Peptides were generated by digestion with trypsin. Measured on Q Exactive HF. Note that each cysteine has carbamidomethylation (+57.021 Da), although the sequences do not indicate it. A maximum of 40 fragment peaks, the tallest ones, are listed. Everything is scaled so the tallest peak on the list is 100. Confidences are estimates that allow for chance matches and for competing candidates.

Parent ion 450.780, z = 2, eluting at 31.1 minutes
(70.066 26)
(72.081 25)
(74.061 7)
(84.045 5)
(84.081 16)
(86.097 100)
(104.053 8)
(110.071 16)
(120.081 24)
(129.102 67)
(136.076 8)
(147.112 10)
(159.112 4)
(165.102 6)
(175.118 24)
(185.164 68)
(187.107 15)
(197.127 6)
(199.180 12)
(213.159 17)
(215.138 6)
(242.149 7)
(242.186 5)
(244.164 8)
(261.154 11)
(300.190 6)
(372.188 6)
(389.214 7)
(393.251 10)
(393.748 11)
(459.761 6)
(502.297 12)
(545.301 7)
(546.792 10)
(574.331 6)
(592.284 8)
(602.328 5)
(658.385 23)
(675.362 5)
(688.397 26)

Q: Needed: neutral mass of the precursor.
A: Subtract 1.00728 from the m/z and multiply the result by 2: 899.545 Da.

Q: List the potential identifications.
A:
1) LVSVIQNK (confidence 99%)

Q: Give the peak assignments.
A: 86.097 [imm. L/I], 185.164 [a2], 129.102 [y1-H2O], 688.397 [y6], 72.081 [imm. V], 213.159 [b2], 84.081 [imm. K-NH3], 187.107 [int. VS], 502.297 [y4], 261.154 [y2], 147.112 [y1], 389.214 [y3], 242.149 [int. IQ], 372.188 [y3-NH3], 300.190 [b3], 84.045 [imm. Q-NH3], 159.112 [int. VS-CO]

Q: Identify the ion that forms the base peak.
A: What appears at m/z 86.097 is imm. L/I, namely the immonium ion of leucine or isoleucine.